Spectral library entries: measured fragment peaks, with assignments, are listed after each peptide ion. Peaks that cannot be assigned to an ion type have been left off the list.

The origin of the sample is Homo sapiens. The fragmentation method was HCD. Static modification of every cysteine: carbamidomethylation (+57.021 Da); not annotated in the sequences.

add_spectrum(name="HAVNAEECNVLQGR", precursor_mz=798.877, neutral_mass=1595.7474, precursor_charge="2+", peak_list=[
    (175.120,2.8,"y1+"),
    (181.108,28.4,"a2+"),
    (209.103,100.0,"b2+"),
    (232.139,12.5,"y2+"),
    (285.153,3.7,"int(AVN)"),
    (290.161,34.4,"b3-H2O+"),
    (308.171,27.7,"b3+"),
    (360.198,12.8,"y3+"),
    (405.188,3.2,"b4-NH3+"),
    (422.214,12.9,"b4+"),
    (473.281,11.6,"y4+"),
    (493.250,12.2,"b5+"),
    (572.348,4.3,"y5+"),
    (622.296,5.6,"b6+"),
    (751.348,4.4,"b7+"),
    (789.875,46.9,"p-H2O++"),
    (790.373,57.4,"p-NH3++"),
    (846.424,15.4,"y7+"),
    (975.469,25.7,"y8+"),
    (1104.505,34.2,"y9+"),
    (1106.489,3.6,"b10-H2O+"),
    (1124.483,6.5,"b10+"),
    (1175.551,32.7,"y10+"),
    (1272.570,6.3,"y11-NH3+"),
    (1289.591,69.2,"y11+"),
    (1388.661,85.9,"y12+"),
    (1442.671,5.3,"y13-NH3+"),
    (1459.697,31.6,"y13+"),
    (1460.704,33.1,"y13+ M+1")
])
Assignment confidence: fairly high